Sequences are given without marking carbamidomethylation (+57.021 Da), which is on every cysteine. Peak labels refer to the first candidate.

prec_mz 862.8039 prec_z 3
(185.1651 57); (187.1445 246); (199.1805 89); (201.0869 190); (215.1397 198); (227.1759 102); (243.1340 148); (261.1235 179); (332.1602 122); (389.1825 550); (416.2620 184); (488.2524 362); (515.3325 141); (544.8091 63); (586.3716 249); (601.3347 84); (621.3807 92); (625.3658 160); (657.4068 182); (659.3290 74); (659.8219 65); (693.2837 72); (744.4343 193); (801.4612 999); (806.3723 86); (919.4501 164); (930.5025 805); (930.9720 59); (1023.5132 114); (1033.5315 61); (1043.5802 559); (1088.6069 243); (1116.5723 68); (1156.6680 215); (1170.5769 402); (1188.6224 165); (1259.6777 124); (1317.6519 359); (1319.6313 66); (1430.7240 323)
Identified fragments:
- a2, 185.1651
- internal II-CO, 199.1805
- internal LE-CO, 215.1397
- internal II, 227.1759
- internal LE, 243.1340
- y3, 416.2620
- y4, 515.3325
- y5, 586.3716
- b6, 625.3658
- y6, 657.4068
- y7, 744.4343
- y8, 801.4612
- y9, 930.5025
- b10, 1023.5132
- y10, 1043.5802
- y11, 1156.6680
- b11, 1170.5769
- b12, 1317.6519
- b13, 1430.7240
Interpretation: IVVQGQPGDEFFIILEGSAAVLQR
Confidence: 99%
Runners-up: -
Modified residues: none; Chemical formula: C118H188N30O35; Theoretical neutral mass: 2585.3853 Da; Intensity explained: 64%; Bonds covered: 13 of 23; Neutral mass: 2585.390 Da

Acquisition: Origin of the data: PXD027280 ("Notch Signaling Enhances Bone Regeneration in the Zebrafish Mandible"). Organism of origin: Danio rerio. Recorded for this sample: material: regenerating mandible tissue. Protease: trypsin. Acquisition instrument: Q Exactive HF. Multiply charged fragments may be listed at their singly charged m/z, since the data were charge-deconvoluted.